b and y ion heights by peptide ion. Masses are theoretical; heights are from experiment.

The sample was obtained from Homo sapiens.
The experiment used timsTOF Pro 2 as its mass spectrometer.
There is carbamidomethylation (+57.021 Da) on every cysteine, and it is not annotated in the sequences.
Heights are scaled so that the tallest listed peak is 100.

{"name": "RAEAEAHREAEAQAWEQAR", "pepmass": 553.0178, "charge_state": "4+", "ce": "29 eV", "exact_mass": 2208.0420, "mz": [345.172,357.188,374.215,428.225,503.257,525.757,557.268,561.276,625.797,628.305,661.316,689.337,725.345,760.374,760.864,853.903,888.432], "y": [52,28,33,34,100,29,23,36,37,20,30,91,55,77,28,22,17], "label": ["y5 2+","b3","y3","b4","y4","b9 2+","b5","b10 2+","b11 2+","b6","b12 2+","y5","b13 2+","y6","b14 2+","b15 2+","y7"]}

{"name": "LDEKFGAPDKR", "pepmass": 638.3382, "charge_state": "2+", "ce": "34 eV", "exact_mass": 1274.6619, "mz": [229.118,303.214,358.161,486.256,515.294,586.331,633.324,643.352,690.346,761.383,790.421,918.516,973.463,1047.558,1101.557,1162.585], "y": [12,55,12,13,25,16,23,100,5,38,52,20,11,6,12,21], "label": ["b2","y2","b3","b4","y4","y5","b5","y6","b6","b7","y7","y8","b9","y9","b10","y10"]}

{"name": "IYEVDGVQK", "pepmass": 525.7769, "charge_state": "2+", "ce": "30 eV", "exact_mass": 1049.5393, "mz": [275.171,277.155,374.240,406.197,431.261,546.288,645.357,774.399,776.383,904.441,937.463], "y": [31,7,25,18,54,56,36,100,8,17,33], "label": ["y2","b2","y3","b3","y4","y5","y6","y7","b7","b8","y8"]}

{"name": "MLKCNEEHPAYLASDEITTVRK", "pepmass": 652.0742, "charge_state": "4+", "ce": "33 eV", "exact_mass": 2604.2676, "mz": [359.235,402.282,423.756,503.330,521.726,533.257,570.252,604.378,605.771,687.302,717.462,776.343,782.422,846.504,880.393,944.914,961.531,1042.444,1119.600,1210.534], "y": [49,37,31,58,19,73,12,100,36,71,25,22,33,17,23,44,7,35,51,17], "label": ["y6 2+","y3","y7 2+","y4","b8 2+","b4","b9 2+","y5","b10 2+","b11 2+","y6","b6","y14 2+","y7","b15 2+","b16 2+","y8","b8","y10","b10"]}

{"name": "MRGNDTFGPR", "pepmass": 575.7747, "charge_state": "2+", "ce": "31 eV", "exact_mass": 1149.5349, "mz": [329.193,476.262,574.240,577.309,806.379,822.356,863.401,879.378], "y": [84,48,92,100,77,87,98,15], "label": ["y3","y4","b5","y5","y7","b7","y8","b8"]}

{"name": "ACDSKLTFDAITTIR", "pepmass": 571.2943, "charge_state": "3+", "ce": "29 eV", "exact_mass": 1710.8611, "mz": [232.075,288.203,389.251,434.134,490.298,555.250,562.229,603.382,639.874,674.420,675.313,683.390,740.904,776.361,789.446,820.919,923.429,936.515,1037.563,1038.456,1109.493], "y": [32,26,50,42,100,14,18,42,45,47,50,44,46,15,61,61,29,22,55,43,16], "label": ["b2","y2","y3","b4","y4","b10 2+","b5","y5","y11 2+","y6","b6","y12 2+","y13 2+","b7","y7","y14 2+","b8","y8","y9","b9","b10"]}

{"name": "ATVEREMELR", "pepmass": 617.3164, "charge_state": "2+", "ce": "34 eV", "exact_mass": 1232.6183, "mz": [288.203,417.246,548.286,677.329,686.347,833.430,946.430], "y": [63,100,57,37,8,33,83], "label": ["y2","y3","y4","y5","b6","y6","b8"]}

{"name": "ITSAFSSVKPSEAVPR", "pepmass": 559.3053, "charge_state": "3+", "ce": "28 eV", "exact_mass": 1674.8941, "mz": [215.139,272.172,371.240,378.206,442.277,520.277,535.304,578.820,652.354,653.338,658.352,687.872,731.388,755.405,781.912,793.409,883.500,982.568,1069.600,1156.632], "y": [16,36,14,18,12,12,23,46,33,18,18,19,44,40,100,6,26,10,12,18], "label": ["b2","y2","y3","y7 2+","y4","b5","y10 2+","y11 2+","y12 2+","b13 2+","y6","y13 2+","y14 2+","y7","y15 2+","b8","y8","y9","y10","y11"]}

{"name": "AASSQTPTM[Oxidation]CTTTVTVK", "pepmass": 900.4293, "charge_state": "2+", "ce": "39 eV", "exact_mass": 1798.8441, "mz": [230.114,317.146,347.229,445.204,446.297,546.252,547.345,643.305,648.393,744.352,749.440,891.388,909.471,1051.418,1056.506,1152.466,1157.554,1253.514,1254.607,1355.655,1453.630], "y": [57,60,60,48,8,100,34,22,79,54,54,15,47,18,55,28,46,16,33,9,16], "label": ["b3","b4","y3","b5","y4","b6","y5","b7","y6","b8","y7","b9","y8","b10","y9","b11","y10","b12","y11","y12","b14"]}

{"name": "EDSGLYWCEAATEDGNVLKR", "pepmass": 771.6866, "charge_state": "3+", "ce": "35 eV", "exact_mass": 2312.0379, "mz": [303.214,332.109,389.130,401.233,416.298,465.754,502.214,515.366,516.278,551.796,587.315,629.409,651.836,665.278,686.431,731.851,801.458,824.891,851.357,906.423,930.500,962.965,991.475,1011.388,1031.548,1034.991,1092.505,1102.585,1173.622,1282.505], "y": [14,13,17,16,10,12,9,12,14,19,18,4,14,15,22,24,39,40,4,100,10,17,13,14,19,14,5,8,10,7], "label": ["y2","b3","b4","y7 2+","y3","y8 2+","b5","y4","y9 2+","y10 2+","y11 2+","y5","y12 2+","b6","y6","y13 2+","y7","y14 2+","b7","y15 2+","y8","y16 2+","y17 2+","b8","y9","y18 2+","y19 2+","y10","y11","b11"]}